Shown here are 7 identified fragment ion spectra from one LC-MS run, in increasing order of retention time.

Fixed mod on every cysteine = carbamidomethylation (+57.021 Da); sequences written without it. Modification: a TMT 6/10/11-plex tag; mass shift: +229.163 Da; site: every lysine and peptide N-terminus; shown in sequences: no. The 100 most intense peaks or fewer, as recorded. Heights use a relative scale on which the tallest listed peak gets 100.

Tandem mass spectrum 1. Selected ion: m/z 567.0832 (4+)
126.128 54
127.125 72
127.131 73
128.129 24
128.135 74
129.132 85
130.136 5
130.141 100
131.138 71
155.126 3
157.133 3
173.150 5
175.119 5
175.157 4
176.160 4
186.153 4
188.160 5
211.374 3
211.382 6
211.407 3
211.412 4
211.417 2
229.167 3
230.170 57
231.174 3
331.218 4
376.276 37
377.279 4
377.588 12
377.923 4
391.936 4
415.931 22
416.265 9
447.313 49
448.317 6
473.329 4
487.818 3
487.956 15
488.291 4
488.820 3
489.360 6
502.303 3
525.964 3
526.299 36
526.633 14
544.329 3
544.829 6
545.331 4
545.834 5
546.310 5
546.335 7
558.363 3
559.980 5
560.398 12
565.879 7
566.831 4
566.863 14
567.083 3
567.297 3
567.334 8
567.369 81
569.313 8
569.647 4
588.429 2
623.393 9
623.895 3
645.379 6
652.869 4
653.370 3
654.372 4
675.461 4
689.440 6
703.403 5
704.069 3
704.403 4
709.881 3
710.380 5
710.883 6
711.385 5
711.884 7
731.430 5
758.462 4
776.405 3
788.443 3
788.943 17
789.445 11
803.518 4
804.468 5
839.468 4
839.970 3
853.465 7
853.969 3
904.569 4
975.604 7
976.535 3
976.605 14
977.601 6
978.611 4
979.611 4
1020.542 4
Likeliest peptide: AKKDDTDDEIAK
Chance of being right: 99%
Mods: only the fixed ones
Elemental formula: C87[13C]16H173N19[15N]4O32
Residues whose order the peaks leave open: A1-D4, T6-D7
Identified fragments:
tag reporter 130.141
tag reporter 129.132
tag reporter 128.135
tag reporter 127.131
tag reporter 127.125
tag reporter 131.138
intact tag 230.170
tag reporter 126.128
y2 447.313
y1 376.276
b8+++ 526.299
tag reporter 128.129
b5+++ 415.931
b8++ 788.943
b7+++ 487.956
b8+++ isotope 526.633
b4+++ 377.588
y3 560.398
b8++ isotope 789.445
b5+++ isotope 416.265
b5++ 623.393
p++++ isotope 567.334
b9+++ 569.313
b9++ 853.465
y2 isotope 448.317
y4 689.440
tag reporter 130.136
b7++ 731.430
y5 804.468
b7+++ isotope 488.291
y1 isotope 377.279
b9+++ isotope 569.647
y7 1020.542
b4+++ isotope 377.923
b5++ isotope 623.895
p++++ 567.083
b9++ isotope 853.969
intact tag isotope 231.174

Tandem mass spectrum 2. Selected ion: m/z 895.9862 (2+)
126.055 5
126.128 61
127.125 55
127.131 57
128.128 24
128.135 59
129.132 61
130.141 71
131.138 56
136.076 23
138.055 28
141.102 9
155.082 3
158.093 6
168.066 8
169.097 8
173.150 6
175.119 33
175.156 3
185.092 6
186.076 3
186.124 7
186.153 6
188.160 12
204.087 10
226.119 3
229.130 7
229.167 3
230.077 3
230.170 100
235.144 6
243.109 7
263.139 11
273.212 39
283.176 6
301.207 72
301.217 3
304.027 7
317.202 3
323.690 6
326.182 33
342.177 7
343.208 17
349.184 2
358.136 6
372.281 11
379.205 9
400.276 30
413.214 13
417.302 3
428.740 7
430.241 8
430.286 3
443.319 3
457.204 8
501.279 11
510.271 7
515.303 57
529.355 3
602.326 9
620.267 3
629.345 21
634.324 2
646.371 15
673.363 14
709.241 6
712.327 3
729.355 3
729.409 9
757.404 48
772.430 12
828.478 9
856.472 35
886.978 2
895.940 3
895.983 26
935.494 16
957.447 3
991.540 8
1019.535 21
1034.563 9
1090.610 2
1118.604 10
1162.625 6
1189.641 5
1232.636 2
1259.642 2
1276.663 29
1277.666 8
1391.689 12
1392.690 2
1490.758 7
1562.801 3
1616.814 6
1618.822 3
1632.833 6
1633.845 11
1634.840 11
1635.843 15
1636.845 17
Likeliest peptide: AVDNQVYVATASPAR
Chance of being right: 99%
Mods: only the fixed ones
Elemental formula: C75[13C]4H128N21[15N]O25
Residues whose order the peaks leave open: P13-A14
Identified fragments:
intact tag 230.170
b1 301.207
tag reporter 130.141
tag reporter 126.128
tag reporter 129.132
tag reporter 128.135
tag reporter 127.131
b3 515.303
tag reporter 131.138
tag reporter 127.125
b5 757.404
a1 273.212
b6 856.472
y3-NH3 326.182
y1 175.119
b2 400.276
y12 1276.663
p++ 895.983
tag reporter 128.128
immonium Y 136.076
b4 629.345
b7 1019.535
y3 343.208
y9 935.494
y7 673.363
y4-NH3 413.214
y8 772.430
y13 1391.689
a2 372.281
VY internal 263.139
y5 501.279
b8 1118.604
y10 1034.563
y6 602.326
a6 828.478
PA-CO internal 141.102
a5 729.409
PA internal 169.097
y4 430.241
a7 991.540
VDNQ internal 457.204
y12 isotope 1277.666
y14 1490.758
y2-NH3 229.130
NQ internal 243.109
NQV internal 342.177
y1-NH3 158.093
SP internal 185.092
DNQ internal 358.136
y11 1162.625
VY-CO internal 235.144
b9 1189.641
DN internal 230.077
y12-NH3 1259.642
a8 1090.610
p-H2O++ 886.978
y13 isotope 1392.690

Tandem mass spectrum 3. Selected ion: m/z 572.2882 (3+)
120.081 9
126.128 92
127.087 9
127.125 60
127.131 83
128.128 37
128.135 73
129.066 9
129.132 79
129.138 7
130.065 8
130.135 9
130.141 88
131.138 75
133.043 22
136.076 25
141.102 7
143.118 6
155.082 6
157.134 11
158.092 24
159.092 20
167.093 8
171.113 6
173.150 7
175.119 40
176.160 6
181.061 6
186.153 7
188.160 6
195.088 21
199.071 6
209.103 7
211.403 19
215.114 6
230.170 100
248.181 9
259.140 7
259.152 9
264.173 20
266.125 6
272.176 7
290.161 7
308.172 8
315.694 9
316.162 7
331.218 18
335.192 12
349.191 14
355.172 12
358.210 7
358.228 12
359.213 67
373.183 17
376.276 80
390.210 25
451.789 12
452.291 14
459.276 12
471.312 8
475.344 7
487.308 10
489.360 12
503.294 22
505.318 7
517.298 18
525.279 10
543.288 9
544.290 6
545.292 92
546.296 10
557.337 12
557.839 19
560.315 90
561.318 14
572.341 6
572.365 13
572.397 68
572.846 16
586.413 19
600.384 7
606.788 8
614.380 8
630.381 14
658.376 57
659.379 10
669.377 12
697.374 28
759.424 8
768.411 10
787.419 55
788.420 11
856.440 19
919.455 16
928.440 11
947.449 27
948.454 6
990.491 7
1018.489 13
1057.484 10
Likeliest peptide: EWIECAHGIGGTR
Chance of being right: 99%
Mods: only the fixed ones
Elemental formula: C71[13C]4H116N21[15N]O22S
Residues whose order the peaks leave open: G10-T12
Identified fragments:
intact tag 230.170
tag reporter 126.128
b2 545.292
y6 560.315
tag reporter 130.141
tag reporter 127.131
tag reporter 129.132
tag reporter 131.138
tag reporter 128.135
b1 359.213
tag reporter 127.125
b3 658.376
b4 787.419
y1 175.119
tag reporter 128.128
y7 697.374
b5 947.449
y4 390.210
y1-NH3 158.092
y5 503.294
immonium C(cam) 133.043
HG internal 195.088
immonium W 159.092
a2 517.298
a1 331.218
y4-NH3 373.183
a5 919.455
a3 630.381
y6 isotope 561.318
y7++ 349.191
b6 1018.489
b4 isotope 788.420
y9 928.440
b2 isotope 546.296
y10 1057.484
b3 isotope 659.379
y8 768.411
y6-NH3 543.288
tag reporter 130.135
HG-CO internal 167.093
a4 759.424
HGI internal 308.172
b8++ 606.788
a6 990.491
AH internal 209.103
tag reporter 129.138
y3-NH3 316.162
y2-NH3 259.140
GI internal 171.113
b5 isotope 948.454
GI-CO internal 143.118
y6-NH3 isotope 544.290
AHG internal 266.125

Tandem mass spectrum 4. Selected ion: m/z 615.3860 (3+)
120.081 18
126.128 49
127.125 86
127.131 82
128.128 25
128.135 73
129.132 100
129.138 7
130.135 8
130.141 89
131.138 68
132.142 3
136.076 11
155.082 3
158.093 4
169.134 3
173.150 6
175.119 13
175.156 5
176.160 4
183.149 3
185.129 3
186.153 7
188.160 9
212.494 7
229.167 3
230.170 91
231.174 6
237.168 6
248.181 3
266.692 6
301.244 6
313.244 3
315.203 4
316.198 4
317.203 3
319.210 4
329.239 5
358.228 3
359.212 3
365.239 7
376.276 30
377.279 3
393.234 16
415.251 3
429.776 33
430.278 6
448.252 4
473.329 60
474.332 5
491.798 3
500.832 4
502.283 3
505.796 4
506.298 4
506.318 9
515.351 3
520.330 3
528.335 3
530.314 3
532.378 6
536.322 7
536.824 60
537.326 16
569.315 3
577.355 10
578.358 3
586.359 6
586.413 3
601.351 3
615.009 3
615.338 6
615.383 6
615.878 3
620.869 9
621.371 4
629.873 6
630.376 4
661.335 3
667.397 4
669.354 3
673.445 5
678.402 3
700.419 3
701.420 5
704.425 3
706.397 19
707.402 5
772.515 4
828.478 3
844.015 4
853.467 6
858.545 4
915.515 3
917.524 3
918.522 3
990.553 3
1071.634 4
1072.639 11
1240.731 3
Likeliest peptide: VKGDVDVSLPK
Chance of being right: 99%
Mods: only the fixed ones
Elemental formula: C75[13C]12H149N16[15N]3O23
Residues whose order the peaks leave open: K2-D4, V5-D6
Identified fragments:
tag reporter 129.132
intact tag 230.170
tag reporter 130.141
tag reporter 127.125
tag reporter 127.131
tag reporter 128.135
tag reporter 131.138
y2 473.329
b6++ 536.824
tag reporter 126.128
b4++ 429.776
y1 376.276
tag reporter 128.128
b6++ isotope 537.326
b6 1072.639
b7-H2O++ 577.355
b8-H2O++ 620.869
tag reporter 130.135
tag reporter 129.138
b4++ isotope 430.278
b8++ 629.873
p+++ 615.383
b7++ 586.359
intact tag isotope 231.174
a1 301.244
y2++ 237.168
y2 isotope 474.332
b1 329.239
y4 673.445
y5 772.515
b4 858.545
b8++ isotope 630.376
b8-H2O++ isotope 621.371
b8-H2O 1240.731
y3 586.413
y1 isotope 377.279
tag reporter isotope 132.142
KGD internal 530.314

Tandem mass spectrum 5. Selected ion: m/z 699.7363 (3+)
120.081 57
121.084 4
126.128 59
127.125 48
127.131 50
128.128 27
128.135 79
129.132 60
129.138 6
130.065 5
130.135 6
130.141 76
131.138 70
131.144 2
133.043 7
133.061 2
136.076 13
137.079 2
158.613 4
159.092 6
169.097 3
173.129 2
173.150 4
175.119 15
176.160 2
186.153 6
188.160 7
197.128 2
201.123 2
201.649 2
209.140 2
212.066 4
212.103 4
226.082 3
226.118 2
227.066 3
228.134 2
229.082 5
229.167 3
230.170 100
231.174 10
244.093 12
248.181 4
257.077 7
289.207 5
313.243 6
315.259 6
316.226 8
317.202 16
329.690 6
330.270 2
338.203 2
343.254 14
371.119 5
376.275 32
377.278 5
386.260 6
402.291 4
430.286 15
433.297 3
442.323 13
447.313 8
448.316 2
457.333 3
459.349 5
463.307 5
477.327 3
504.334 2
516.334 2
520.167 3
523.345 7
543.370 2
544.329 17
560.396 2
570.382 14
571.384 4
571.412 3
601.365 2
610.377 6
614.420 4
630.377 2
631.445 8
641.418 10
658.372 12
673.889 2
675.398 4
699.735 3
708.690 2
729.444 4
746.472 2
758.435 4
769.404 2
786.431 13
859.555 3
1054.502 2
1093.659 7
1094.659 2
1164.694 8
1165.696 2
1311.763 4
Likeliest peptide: SLNNQFASFIDKVR
Chance of being right: 99%
Mods: only the fixed ones
Elemental formula: C89[13C]8H155N23[15N]2O26
Residues whose order the peaks leave open: S8-F9, K12-V13
Identified fragments:
intact tag 230.170
tag reporter 128.135
tag reporter 130.141
tag reporter 131.138
tag reporter 129.132
tag reporter 126.128
immonium F 120.081
tag reporter 127.131
tag reporter 127.125
tag reporter 128.128
b3 544.329
b1 317.202
b2 430.286
y1 175.119
b5 786.431
b4 658.372
intact tag isotope 231.174
y3++ 316.226
y8 1164.694
y3 631.445
y7 1093.659
tag reporter 130.135
tag reporter 129.138
a1 289.207
y9 1311.763
y4-NH3 729.444
y3-NH3 614.420
a5 758.435
immonium F isotope 121.084
a2 402.291
y5 859.555
p+++ 699.735
tag reporter 131.144
a3 516.334
y7 isotope 1094.659
y8 isotope 1165.696
a4 630.377
y4 746.472
b5-NH3 769.404

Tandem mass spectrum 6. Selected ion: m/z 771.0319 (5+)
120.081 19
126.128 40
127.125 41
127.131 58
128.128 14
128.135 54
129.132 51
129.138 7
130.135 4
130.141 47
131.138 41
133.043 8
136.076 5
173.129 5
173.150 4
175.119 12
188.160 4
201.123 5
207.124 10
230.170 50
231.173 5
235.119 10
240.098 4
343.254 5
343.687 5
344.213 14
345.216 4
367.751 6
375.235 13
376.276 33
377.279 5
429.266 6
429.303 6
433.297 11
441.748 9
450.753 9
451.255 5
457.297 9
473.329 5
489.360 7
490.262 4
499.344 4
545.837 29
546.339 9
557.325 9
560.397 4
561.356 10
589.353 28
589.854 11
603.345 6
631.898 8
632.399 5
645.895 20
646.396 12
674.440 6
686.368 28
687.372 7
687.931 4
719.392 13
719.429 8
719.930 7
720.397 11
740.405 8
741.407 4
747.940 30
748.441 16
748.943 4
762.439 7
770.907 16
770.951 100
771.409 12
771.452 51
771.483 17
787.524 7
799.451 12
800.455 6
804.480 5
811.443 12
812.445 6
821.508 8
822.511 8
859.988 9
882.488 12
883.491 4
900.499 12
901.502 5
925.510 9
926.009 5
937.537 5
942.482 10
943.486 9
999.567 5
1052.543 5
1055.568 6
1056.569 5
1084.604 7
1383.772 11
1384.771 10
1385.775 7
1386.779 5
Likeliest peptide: KFIQDSIFGLCPHMTEDNKDLIQGK
Chance of being right: 90%
Mods: only the fixed ones
Elemental formula: C161[13C]16H284N38[15N]4O48S2
Residues whose order the peaks leave open: K1-F2, I3-D5, C11-H13, T15-D20
Identified fragments:
tag reporter 127.131
tag reporter 128.135
tag reporter 129.132
intact tag 230.170
tag reporter 130.141
tag reporter 131.138
tag reporter 127.125
tag reporter 126.128
y1 376.276
b9++ 747.940
b5++ 545.837
b6++ 589.353
b7++ 645.895
immonium F 120.081
b9++ isotope 748.441
tag reporter 128.128
b7++ isotope 646.396
y2 433.297
b6++ isotope 589.854
y3 561.356
b5++ isotope 546.339
y11++ 859.988
y12++ 925.510
immonium C(cam) 133.043
b8++ 719.429
tag reporter 129.138
y5 787.524
b8++ isotope 719.930
y4 674.440
b2++ 367.751
y1 isotope 377.279
b10++ 804.480
intact tag isotope 231.173
y12++ isotope 926.009
tag reporter 130.135
b9++ 2nd isotope 748.943

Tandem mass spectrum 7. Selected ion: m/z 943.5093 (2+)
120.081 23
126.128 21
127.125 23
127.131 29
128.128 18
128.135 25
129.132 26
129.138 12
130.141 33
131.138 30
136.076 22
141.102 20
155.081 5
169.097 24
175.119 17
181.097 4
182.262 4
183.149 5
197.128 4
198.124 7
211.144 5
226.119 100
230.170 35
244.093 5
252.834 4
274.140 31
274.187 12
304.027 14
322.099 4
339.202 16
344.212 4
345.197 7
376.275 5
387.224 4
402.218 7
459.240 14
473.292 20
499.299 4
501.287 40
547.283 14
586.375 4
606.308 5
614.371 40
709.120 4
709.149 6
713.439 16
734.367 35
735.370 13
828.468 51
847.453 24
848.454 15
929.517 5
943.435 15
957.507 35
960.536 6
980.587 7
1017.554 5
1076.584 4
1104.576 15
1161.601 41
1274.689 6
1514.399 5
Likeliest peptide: DGVLVDEFGLPQIPAS
Chance of being right: 99%
Mods: only the fixed ones
Elemental formula: C83[13C]4H137N18[15N]O27
Residues whose order the peaks leave open: P11-Q12, P14-S16
Identified fragments:
PQ internal 226.119
b6 828.468
b9 1161.601
b3 501.287
b4 614.371
intact tag 230.170
b7 957.507
tag reporter 130.141
y3 274.140
tag reporter 131.138
tag reporter 127.131
tag reporter 129.132
tag reporter 128.135
PA internal 169.097
immonium F 120.081
tag reporter 127.125
tag reporter 126.128
PA-CO internal 141.102
a3 473.292
tag reporter 128.128
b5 713.439
LPQ internal 339.202
b8 1104.576
tag reporter 129.138
b1 345.197
b2 402.218
PQ-CO internal 198.124
b10 1274.689
y9 929.517
LP-CO internal 183.149
LP internal 211.144
a8 1076.584
a4 586.375
y4 387.224

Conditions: Sample from Mus musculus. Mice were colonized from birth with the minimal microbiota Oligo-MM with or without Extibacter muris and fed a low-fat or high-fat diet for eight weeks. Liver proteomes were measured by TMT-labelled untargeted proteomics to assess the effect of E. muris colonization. Sample conditions: material: liver. The enzyme used for digestion was trypsin. Recorded on Q Exactive HF.